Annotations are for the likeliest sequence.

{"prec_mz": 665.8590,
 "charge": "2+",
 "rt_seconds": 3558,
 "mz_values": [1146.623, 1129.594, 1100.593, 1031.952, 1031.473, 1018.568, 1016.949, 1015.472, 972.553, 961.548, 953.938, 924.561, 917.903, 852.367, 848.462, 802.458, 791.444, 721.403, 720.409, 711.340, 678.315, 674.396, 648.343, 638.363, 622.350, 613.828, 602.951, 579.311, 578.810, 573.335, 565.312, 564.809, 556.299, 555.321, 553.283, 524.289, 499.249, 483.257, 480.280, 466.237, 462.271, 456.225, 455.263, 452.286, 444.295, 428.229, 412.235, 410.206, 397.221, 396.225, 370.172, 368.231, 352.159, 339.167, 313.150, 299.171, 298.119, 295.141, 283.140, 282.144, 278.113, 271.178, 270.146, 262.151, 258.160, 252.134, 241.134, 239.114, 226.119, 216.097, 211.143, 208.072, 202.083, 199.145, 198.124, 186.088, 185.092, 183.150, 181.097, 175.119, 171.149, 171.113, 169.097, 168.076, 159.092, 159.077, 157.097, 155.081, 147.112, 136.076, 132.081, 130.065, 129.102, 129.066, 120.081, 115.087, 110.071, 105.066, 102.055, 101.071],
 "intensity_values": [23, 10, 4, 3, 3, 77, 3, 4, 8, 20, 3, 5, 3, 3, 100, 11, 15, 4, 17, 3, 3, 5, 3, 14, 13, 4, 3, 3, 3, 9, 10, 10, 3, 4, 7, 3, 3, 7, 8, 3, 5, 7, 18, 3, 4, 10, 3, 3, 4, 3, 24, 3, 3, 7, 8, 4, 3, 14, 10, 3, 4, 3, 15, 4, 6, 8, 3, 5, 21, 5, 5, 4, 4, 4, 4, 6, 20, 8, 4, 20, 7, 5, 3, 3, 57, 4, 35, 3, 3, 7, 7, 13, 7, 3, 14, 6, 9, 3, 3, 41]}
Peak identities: 175.119 y1 +R, 444.295 y4 +AVV, 573.335 y5 +T(+27.99), 720.409 y6 +F, 791.444 y7 +A, 396.225 y7^2, 848.462 y8 +G, 961.548 y9 +L, 1018.568 y10 +G, 1146.623 y11 +Q, 622.350 y12^2 +P, 185.092 b2 +SP, 313.150 b3 +Q, 370.172 b4 +G, 483.257 b5 +L, 555.321 y5-H2O, 1129.594 y11-NH3, 564.809 y11-H2O^2, 613.828 y12-NH3^2, 295.141 b3-H2O, 352.159 b4-H2O, 157.097 a2, 455.263 a5, 129.066 internal GA, 171.113 internal GL, 171.149 internal VV-CO, 186.088 internal QG, 198.124 internal PQ-CO, 199.145 internal VV, 226.119 internal PQ, 283.140 internal PQG, 299.171 internal QGL, 101.071 immonium Q, 120.081 immonium F, 565.312 y11-H2O^2 iso1
What it could be:
  SPQGLGAFT(+27.99)AVVR (0.90)
Elemental formula: C59H95N17O18
Theoretical neutral mass: 1329.7041 Da
Mass error: -0.5 ppm
Precursor neutral mass: 1329.703 Da
Residues whose order the peaks leave open: A10-V12

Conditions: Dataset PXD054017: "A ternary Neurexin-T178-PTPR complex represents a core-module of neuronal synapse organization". Organisms in this study: Mus musculus and Rattus norvegicus. Recorded for this sample: genotype: T178B knockdown (shRNA); treatment: affinity purification with anti-PTPRS; method: Q Exactive HF-X, HCD top25. Protease used: trypsin.